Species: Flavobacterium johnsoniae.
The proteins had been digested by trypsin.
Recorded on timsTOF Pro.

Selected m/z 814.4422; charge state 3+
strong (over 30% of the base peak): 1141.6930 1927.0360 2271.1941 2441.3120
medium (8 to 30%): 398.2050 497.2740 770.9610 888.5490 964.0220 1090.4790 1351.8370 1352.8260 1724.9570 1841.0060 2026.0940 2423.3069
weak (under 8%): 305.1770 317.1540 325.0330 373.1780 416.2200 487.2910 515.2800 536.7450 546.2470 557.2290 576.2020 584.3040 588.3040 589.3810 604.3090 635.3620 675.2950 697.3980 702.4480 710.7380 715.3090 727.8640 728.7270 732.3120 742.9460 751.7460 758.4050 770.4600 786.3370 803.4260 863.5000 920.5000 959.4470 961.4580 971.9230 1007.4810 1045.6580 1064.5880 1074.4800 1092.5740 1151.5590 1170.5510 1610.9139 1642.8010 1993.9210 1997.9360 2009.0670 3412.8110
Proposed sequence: AVSGTVSDNAGMPLPGVSVLVK(+57.02)GTK (0.65)
Annotated peaks:
| m/z | ion |
|---|---|
| 305.1770 | y3+ |
| 398.2050 | b5-H2O+ |
| 416.2200 | b5+ |
| 497.2740 | b6-H2O+ |
| 515.2800 | b6+ |
| 584.3040 | b7-H2O+ |
| 702.4480 | y6+ |
| 728.7270 | y22+++ |
| 770.4600 | y15++ |
| 888.5490 | y8+ |
| 920.5000 | y18++ |
| 959.4470 | b11+ |
| 964.0220 | y19++ |
| 1090.4790 | b12+ |
| 1092.5740 | y22++ |
| 1141.6930 | y11+ |
| 1351.8370 | y13+ |
| 1610.9139 | y16+ |
| 1724.9570 | y17+ |
| 1927.0360 | y19+ |
| 2009.0670 | y20-NH3+ |
| 2026.0940 | y20+ |
| 2271.1941 | y23+ |
| 2441.3120 | precursor+ |